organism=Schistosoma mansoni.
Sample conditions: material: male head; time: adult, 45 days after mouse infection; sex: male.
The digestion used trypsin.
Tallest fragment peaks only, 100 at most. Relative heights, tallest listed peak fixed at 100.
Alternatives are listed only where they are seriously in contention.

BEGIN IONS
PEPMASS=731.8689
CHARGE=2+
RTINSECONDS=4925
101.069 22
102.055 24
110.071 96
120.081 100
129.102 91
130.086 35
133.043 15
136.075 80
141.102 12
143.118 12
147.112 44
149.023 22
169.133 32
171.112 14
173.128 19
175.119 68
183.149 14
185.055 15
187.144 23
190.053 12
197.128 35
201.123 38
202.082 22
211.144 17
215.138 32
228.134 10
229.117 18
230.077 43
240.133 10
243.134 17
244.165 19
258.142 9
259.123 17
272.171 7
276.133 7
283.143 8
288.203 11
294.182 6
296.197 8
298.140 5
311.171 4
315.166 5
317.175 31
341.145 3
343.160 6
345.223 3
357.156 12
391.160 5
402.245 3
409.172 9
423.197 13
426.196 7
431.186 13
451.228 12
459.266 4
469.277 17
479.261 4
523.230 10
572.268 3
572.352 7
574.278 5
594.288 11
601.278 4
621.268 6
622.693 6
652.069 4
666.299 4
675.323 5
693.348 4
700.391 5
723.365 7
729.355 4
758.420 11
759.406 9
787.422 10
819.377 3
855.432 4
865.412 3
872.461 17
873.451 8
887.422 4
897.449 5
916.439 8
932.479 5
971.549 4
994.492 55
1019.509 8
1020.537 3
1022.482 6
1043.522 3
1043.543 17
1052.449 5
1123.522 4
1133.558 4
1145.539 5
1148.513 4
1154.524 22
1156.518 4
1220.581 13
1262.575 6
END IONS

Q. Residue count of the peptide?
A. Peptide length = 13 residues.

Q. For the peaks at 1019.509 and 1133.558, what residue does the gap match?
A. The gap amounts to 114.049; the matching residue is asparagine (N) at residue mass 114.043.

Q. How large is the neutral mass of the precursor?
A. Neutral mass = 2 × (m/z − 1.00728) = 1461.723 Da.

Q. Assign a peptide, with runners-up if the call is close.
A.
#1 LESNFNGELNAVR	confident

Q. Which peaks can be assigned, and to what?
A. E immonium 102.055; F immonium 120.081; y1 175.119; a2 215.138; b2 243.134; y3 345.223; b4-H2O 426.196; y4 459.266; y5 572.352; y12^2 675.323; parent-NH3^2 723.365; y7 758.420; y8-NH3 855.432; y8 872.461; y9 1019.509; y10 1133.558; y11 1220.581